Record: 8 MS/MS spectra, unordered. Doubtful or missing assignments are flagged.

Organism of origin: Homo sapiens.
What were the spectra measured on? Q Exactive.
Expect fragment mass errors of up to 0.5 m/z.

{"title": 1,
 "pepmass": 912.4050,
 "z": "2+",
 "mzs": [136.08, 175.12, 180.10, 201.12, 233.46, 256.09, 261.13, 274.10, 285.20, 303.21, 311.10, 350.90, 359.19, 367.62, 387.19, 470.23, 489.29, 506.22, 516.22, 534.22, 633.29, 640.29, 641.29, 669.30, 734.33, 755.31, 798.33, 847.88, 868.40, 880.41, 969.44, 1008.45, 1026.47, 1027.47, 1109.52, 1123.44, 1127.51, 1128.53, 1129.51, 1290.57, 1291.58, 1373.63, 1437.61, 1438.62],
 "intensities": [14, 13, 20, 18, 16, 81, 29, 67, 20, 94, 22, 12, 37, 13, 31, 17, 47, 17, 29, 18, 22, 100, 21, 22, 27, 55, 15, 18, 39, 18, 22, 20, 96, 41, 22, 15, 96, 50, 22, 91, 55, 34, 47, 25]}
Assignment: unknown

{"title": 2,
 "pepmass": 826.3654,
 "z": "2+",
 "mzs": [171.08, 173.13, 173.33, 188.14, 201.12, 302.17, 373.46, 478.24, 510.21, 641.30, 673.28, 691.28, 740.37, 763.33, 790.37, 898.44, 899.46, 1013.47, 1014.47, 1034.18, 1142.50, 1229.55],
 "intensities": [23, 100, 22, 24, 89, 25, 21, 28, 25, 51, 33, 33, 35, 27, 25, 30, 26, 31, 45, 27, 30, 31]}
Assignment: no peptide assigned

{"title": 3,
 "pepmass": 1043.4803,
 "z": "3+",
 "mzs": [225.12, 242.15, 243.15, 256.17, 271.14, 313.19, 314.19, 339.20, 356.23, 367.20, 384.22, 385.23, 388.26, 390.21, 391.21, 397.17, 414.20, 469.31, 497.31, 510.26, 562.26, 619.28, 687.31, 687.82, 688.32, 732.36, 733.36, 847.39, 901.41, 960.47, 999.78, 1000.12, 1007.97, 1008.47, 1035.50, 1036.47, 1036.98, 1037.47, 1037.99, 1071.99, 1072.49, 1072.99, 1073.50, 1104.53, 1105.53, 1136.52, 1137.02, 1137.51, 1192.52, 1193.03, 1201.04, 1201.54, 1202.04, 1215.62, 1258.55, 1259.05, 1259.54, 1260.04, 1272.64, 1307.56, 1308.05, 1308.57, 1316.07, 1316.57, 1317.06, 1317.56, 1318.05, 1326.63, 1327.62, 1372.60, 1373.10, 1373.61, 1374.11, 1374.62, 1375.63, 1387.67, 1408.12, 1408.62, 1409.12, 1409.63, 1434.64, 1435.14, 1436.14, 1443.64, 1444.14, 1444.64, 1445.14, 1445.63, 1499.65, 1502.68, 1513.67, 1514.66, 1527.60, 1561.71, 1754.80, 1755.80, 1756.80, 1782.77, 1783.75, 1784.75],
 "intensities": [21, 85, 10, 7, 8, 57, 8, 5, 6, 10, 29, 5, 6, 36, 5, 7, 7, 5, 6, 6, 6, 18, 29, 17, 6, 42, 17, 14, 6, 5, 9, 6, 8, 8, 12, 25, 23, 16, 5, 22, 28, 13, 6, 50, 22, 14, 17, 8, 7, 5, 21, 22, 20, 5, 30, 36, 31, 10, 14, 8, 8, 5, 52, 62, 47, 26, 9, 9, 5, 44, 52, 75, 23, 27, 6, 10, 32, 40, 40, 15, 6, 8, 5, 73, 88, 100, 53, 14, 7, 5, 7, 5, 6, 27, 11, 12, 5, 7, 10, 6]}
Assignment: unassigned

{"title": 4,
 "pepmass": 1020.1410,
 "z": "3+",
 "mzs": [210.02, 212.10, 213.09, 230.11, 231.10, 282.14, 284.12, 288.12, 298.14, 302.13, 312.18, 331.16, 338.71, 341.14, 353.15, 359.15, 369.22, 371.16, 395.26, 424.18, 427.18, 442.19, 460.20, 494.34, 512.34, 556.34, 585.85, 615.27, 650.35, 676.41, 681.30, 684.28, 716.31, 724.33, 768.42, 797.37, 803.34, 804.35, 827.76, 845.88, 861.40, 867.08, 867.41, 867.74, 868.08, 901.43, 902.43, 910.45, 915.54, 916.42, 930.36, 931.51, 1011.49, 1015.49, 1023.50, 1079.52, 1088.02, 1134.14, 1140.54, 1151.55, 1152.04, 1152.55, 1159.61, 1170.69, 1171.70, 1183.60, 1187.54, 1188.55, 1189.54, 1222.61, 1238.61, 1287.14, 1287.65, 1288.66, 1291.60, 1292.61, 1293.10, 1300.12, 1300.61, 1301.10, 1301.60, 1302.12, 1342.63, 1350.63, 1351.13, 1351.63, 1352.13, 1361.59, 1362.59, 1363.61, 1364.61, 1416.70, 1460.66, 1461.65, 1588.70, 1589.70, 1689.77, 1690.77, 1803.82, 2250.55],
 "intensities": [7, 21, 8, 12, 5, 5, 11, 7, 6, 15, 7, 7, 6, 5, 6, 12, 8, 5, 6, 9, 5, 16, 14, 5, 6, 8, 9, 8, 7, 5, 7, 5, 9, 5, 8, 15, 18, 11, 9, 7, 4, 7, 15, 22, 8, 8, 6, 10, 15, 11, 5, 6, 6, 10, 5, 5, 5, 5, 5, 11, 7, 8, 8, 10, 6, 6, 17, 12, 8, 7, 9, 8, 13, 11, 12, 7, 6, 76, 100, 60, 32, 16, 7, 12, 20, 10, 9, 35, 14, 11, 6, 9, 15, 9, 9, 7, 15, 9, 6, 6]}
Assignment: none found

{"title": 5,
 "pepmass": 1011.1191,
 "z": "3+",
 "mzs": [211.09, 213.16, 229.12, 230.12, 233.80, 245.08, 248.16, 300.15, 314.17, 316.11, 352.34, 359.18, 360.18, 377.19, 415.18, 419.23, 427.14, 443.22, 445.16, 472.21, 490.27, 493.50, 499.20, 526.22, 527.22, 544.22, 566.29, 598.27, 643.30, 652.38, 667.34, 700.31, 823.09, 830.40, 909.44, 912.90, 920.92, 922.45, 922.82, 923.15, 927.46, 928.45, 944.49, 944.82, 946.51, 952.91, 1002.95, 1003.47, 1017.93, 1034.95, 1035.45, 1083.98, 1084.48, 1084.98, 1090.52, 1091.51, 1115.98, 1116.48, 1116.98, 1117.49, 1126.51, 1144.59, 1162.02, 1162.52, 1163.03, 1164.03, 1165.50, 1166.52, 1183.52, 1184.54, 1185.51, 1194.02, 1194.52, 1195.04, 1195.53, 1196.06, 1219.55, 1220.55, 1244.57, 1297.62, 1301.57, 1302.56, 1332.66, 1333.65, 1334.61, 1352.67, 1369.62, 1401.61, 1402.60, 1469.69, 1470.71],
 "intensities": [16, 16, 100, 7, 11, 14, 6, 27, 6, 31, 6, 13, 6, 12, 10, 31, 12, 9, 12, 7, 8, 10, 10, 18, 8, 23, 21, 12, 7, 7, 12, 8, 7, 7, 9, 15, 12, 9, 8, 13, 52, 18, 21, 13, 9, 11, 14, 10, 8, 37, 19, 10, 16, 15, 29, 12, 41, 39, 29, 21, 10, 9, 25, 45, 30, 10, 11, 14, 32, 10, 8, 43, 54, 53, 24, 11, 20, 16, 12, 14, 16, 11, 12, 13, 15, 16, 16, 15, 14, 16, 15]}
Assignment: QTVVS(+79.97)DT(+79.97)ELSIVESSVISLLQEAES(+79.97)K
How sure: weak, 50%
Next best: QTVVS(+79.97)DTELS(+79.97)IVESSVISLLQEAES(+79.97)K (very weak, 15%); QT(+79.97)VVS(+79.97)DTELSIVESSVISLLQEAES(+79.97)K (very weak, 5%); QTVVS(+79.97)DTELSIVESS(+79.97)VISLLQEAES(+79.97)K (very weak, 5%)
The doubt is over which residue is modified.
Explained peaks, taking the likeliest candidate: y2 314.17, y3 443.22, y8²⁺ 499.20, y5 643.30, b8-H3PO4 922.45, b18²⁺ 1017.93, b9-H3PO4 1035.45, y9 1084.48, b9-NH3 1116.48, y20²⁺ 1162.02, b21²⁺ 1195.04, y21²⁺ 1219.55, b11 1333.65, b12-H3PO4 1334.61, y24²⁺ 1401.61

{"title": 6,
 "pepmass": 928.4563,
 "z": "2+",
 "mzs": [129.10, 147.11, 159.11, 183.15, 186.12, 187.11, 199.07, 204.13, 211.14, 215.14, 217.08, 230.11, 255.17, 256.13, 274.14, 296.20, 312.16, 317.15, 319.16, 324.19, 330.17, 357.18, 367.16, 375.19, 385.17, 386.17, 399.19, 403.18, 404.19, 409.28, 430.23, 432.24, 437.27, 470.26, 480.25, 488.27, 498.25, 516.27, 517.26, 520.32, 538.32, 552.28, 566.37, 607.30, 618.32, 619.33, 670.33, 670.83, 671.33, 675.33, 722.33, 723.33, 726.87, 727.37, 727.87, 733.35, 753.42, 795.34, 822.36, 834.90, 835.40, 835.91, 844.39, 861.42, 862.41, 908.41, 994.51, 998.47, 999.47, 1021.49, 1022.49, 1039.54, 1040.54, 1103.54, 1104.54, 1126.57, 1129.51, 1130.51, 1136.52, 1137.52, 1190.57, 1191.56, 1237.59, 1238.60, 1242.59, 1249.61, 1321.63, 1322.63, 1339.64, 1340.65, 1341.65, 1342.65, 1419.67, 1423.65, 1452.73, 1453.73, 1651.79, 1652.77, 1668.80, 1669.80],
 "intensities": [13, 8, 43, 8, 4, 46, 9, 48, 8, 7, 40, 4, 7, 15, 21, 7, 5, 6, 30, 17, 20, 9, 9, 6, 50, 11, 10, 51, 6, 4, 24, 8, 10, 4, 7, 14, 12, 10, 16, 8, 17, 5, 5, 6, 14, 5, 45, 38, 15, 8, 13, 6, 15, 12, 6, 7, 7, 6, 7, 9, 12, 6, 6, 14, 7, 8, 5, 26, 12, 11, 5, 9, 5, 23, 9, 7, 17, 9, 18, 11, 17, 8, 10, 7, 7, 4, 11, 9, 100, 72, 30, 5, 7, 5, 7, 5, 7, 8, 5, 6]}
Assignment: unidentified

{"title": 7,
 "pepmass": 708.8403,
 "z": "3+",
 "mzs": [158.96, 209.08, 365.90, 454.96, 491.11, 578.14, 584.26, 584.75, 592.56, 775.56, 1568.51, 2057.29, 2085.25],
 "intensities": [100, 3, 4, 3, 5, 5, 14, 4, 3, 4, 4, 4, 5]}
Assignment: unidentified

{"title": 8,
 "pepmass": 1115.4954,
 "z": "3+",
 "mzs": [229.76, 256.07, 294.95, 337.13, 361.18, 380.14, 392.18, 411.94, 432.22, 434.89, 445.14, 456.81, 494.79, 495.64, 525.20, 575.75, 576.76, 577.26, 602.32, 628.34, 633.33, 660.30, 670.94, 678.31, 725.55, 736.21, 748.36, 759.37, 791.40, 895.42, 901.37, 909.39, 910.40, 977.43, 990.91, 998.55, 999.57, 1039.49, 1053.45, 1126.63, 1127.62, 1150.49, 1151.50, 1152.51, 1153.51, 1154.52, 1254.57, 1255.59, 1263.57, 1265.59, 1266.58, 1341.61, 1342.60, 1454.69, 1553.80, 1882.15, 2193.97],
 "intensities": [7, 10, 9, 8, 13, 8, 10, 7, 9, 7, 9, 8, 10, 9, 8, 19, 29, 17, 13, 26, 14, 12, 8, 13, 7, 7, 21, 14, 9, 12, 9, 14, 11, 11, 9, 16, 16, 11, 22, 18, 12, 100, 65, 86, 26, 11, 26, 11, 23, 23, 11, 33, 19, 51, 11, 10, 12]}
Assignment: none found